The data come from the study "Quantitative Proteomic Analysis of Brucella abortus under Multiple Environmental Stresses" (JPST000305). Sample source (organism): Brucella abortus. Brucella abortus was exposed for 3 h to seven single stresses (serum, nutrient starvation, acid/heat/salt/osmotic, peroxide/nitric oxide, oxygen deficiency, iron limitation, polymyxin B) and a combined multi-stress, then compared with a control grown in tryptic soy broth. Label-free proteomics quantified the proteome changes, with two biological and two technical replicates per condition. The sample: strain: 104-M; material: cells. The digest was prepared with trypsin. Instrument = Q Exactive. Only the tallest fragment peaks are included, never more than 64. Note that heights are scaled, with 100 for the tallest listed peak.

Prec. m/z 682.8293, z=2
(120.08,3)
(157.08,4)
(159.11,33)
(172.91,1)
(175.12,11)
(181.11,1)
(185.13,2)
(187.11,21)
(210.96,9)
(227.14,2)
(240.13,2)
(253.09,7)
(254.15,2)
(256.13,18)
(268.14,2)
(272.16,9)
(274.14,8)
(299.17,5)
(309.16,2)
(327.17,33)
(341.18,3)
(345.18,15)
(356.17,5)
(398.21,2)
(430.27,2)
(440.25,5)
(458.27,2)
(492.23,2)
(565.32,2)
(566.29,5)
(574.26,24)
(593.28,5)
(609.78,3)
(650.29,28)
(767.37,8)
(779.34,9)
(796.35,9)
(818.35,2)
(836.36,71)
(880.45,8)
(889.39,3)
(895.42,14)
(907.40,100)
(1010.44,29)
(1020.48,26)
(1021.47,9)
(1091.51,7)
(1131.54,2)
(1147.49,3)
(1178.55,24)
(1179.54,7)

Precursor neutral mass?
1363.644 Da, found by subtracting 1.00728 from the m/z and multiplying the difference by 2.

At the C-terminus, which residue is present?
R, arginine.

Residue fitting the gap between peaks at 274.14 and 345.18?
The distance between the peaks is 71.04, which fits the residue mass of alanine (A), 71.04.

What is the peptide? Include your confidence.
* SVSAIAGEGTGMER [almost certain]

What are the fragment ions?
y(1) (175.12); internal AI (185.13); b(2) (187.11); internal SAI-H2O (254.15); b(3)-H2O (256.13); internal SAI (272.16); b(3) (274.14); b(4)-H2O (327.17); b(4) (345.18); b(5)-H2O (440.25); y(4) (492.23); y(5) (593.28); y(6) (650.29); y(7) (779.34); y(8)-H2O (818.35); y(8) (836.36); y(9)-H2O (889.39); y(9) (907.40); y(10) (1020.48); y(11) (1091.51); y(12) (1178.55)
Probably co-isolated: FAHDVDEETFR/2 at m/z 683.31, with b(3) (356.17); y(6) (796.35); y(7) (895.42); y(8) (1010.44)